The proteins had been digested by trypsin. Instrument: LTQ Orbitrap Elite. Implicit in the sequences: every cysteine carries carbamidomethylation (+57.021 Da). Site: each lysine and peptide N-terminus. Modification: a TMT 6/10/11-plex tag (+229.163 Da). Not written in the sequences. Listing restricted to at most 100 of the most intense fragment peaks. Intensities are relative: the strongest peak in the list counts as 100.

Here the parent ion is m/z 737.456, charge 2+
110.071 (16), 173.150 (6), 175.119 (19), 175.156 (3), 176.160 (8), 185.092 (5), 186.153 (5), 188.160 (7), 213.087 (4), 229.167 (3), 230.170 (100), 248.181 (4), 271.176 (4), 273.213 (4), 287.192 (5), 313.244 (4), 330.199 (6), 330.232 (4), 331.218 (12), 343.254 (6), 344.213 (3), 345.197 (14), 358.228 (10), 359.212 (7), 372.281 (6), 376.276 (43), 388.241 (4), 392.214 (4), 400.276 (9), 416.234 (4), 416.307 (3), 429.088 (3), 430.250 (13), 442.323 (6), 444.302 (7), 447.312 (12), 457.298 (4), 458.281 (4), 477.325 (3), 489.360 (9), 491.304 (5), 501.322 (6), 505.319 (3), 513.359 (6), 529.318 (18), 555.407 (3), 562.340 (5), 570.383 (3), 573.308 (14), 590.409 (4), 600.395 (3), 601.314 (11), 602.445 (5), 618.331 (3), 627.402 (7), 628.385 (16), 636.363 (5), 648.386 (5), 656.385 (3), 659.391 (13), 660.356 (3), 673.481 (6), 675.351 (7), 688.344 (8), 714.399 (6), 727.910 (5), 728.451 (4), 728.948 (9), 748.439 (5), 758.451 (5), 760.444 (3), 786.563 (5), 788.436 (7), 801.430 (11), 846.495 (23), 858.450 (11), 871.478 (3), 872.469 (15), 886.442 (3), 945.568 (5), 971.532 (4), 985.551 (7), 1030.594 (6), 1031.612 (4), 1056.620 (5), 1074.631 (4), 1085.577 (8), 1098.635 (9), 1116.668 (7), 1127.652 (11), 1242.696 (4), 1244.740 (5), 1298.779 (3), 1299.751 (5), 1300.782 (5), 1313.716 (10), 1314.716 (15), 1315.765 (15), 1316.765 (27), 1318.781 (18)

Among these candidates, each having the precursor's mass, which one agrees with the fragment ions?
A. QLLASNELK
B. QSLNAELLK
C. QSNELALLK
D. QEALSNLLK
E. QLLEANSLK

The answer is QSNELALLK, option C. Matched b and y fragment ions: 6 for A, 8 for B, 11 for C, 8 for D and 6 for E.

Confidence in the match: 99%
Identified fragments: 230.17 tag ion; 330.23 a1; 358.23 b1; 376.28 y1; 489.36 y2; 602.45 y3; 673.48 y4; 688.34 b4; 728.45 precursor-H2O++; 728.95 precursor-NH3++; 786.56 y5; 801.43 b5; 872.47 b6; 985.55 b7; 1098.64 b8